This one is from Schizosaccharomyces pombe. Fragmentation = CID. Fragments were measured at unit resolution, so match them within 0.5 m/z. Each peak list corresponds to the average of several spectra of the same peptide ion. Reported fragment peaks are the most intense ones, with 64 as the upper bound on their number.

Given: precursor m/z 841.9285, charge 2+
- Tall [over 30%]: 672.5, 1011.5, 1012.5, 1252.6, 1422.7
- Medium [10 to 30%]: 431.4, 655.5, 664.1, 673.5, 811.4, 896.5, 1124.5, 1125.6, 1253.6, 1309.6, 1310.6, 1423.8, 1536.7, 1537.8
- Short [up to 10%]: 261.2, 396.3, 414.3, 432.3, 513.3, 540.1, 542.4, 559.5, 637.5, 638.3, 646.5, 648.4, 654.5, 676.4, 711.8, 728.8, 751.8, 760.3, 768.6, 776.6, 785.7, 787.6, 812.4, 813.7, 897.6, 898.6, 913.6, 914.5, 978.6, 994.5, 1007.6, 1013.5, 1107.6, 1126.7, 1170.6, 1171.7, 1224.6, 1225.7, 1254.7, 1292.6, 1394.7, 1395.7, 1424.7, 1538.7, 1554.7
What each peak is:
- y2 +NK, 261.2
- y4 +GL, 431.4
- y6 +LQ, 672.5
- y7 +D, 787.6
- y9 +YG, 1007.6
- y10 +Y, 1170.6
- y11++ +R, 664.1
- b4, 513.3
- b5 +Y, 676.4
- b7 +YG, 896.5
- b8 +D, 1011.5
- b9 +L, 1124.5
- b10 +Q, 1252.6
- b11 +G, 1309.6
- b12 +L, 1422.7
- b13 +N, 1536.7
- y4-NH3, 414.3
- y5-NH3, 542.4
- y6-H2O, 654.5
- b8-NH3, 994.5
- b9-NH3, 1107.6
- b11-NH3, 1292.6
- a5, 648.4
- a6, 811.4
- a10, 1224.6
- a12, 1394.7
- y4 isotope, 432.3
- y6 isotope, 673.5
- b7 isotope, 897.6
- b8 isotope, 1012.5
- b9 isotope, 1125.6
- y10 isotope, 1171.7
- b10 isotope, 1253.6
- b11 isotope, 1310.6
- b12 isotope, 1423.8
- b13 isotope, 1537.8
Interpretation: LNERYYGDLQGLNK (prob. 99%)
Modified residues: none
Monoisotopic mass: 1681.8424 Da
Explained intensity: 78%
Cleavages seen: 10 of 13
Taxon: Schizosaccharomyces pombe